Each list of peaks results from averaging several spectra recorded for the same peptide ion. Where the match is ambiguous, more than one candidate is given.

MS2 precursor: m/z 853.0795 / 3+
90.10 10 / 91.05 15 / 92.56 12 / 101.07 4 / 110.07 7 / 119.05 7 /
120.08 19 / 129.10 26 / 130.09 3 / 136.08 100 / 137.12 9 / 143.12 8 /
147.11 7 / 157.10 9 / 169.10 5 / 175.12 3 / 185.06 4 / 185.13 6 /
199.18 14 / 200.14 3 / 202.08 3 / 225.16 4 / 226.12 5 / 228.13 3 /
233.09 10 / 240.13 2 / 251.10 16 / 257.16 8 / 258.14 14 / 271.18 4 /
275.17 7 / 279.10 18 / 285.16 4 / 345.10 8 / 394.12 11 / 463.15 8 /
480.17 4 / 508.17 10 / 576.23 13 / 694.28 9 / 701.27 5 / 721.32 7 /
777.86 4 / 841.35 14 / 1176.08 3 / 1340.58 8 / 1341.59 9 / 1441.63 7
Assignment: YDDNIGVIILTGAGDKAFCSGGDQK [0.90]
Calculated monoisotopic mass: 2556.2166 Da | Protein's organism: Escherichia coli | Residues the ladder does not order: Y1-D2, I5-I9, G12-A17, C19-D23
Fragment matches: Imm-Q (101.07) | Imm-F (120.08) | y1-H2O (129.10) | y1-NH3 (130.09) | Imm-Y (136.08) | y1 (147.11) | int GV (157.10) | int KA (200.14) | int SGG (202.08) | int NI (228.13) | a2 (251.10) | y2-H2O (257.16) | y2-NH3 (258.14) | y2 (275.17) | b2 (279.10) | int NIG (285.16) | int DDN (345.10) | b3 (394.12) | a4 (480.17) | b4 (508.17) | y7 (694.28) | y15++ (721.32) | y16++ (777.86) | y8 (841.35) | y14 (1340.58) | y14 13C (1341.59) | y15 (1441.63)

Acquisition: Sample: Escherichia coli. Fragmentation type: HCD.